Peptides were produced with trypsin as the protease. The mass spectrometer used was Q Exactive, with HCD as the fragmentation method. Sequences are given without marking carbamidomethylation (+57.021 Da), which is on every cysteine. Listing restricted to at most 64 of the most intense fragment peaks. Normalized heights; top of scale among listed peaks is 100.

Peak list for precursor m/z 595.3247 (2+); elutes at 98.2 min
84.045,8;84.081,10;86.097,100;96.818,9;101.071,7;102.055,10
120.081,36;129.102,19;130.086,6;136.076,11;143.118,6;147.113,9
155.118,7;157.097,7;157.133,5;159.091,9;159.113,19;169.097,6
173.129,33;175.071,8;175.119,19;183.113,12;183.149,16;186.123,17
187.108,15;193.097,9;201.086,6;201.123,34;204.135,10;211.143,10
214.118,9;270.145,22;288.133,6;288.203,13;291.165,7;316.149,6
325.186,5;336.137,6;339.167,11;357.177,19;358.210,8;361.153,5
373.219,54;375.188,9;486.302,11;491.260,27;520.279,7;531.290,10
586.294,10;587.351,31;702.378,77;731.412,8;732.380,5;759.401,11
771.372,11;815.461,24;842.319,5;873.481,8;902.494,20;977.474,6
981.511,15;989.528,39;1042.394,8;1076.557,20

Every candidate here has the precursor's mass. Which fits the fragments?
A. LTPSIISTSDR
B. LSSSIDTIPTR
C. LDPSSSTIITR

Choice B (LSSSIDTIPTR). How many b and y ions match? 2 for A, 11 for B and 2 for C.

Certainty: 0.99
Peak annotations:
* 175.119 = y1
* 373.219 = y3
* 486.302 = y4
* 587.351 = y5
* 702.378 = y6
* 815.461 = y7
* 902.494 = y8
* 989.528 = y9
* 1076.557 = y10
* 201.123 = b2
* 375.188 = b4
* 183.113 = b2-H2O
* 270.145 = b3-H2O
* 357.177 = b4-H2O
* 173.129 = a2
* 175.071 = int SS
* 183.149 = int IP-CO
* 211.143 = int IP
* 316.149 = int SID
* 86.097 = immonium L/I